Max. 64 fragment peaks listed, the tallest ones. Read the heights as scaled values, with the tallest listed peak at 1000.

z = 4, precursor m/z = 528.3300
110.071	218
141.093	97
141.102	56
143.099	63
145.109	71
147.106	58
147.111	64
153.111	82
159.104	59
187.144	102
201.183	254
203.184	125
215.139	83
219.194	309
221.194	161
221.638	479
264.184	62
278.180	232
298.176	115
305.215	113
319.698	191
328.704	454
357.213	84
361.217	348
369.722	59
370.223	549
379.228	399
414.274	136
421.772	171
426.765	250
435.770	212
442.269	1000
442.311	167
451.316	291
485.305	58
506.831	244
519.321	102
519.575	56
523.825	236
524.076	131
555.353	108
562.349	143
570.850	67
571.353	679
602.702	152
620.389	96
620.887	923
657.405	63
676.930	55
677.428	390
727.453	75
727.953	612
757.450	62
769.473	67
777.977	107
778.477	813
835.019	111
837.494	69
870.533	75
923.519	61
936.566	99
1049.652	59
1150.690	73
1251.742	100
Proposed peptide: (+304.21)-HITTLVEEK(+304.21)K(+304.21)
Probability correct: 99%
Calculated monoisotopic mass: 2109.2926 Da
Precursor mass error: -0.8 ppm
Explained intensity: 73%
Measured neutral mass: 2109.291 Da
Residues the ladder does not order: none
Matched peaks: 110.07 [imm. H] | 187.14 [int. IT-28] | 215.14 [int. IT] | 221.64 [b1^2] | 278.18 [b2^2] | 305.22 [cleaved tag] | 319.70 [b3-18^2] | 328.70 [b3^2] | 370.22 [b4-18^2] | 379.23 [b4^2] | 426.77 [b5-18^2] | 435.77 [b5^2] | 442.27 [b1] | 442.31 [y2^2] | 451.32 [y1] | 485.31 [b6^2] | 506.83 [y3^2] | 519.32 [y8^3] | 523.83 [prec-18^4] | 524.08 [prec-17^4] | 555.35 [b2] | 562.35 [y4-18^2] | 571.35 [y4^2] | 620.89 [y5^2] | 677.43 [y6^2] | 727.95 [y7^2] | 757.45 [b4] | 769.47 [y8-18^2] | 778.48 [y8^2] | 835.02 [y9^2] | 870.53 [b5]

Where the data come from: The sample is from Phaeodactylum tricornutum. Conditions of this sample: material: cells; fraction: fraction 1. Instrument of acquisition: LTQ Orbitrap Velos.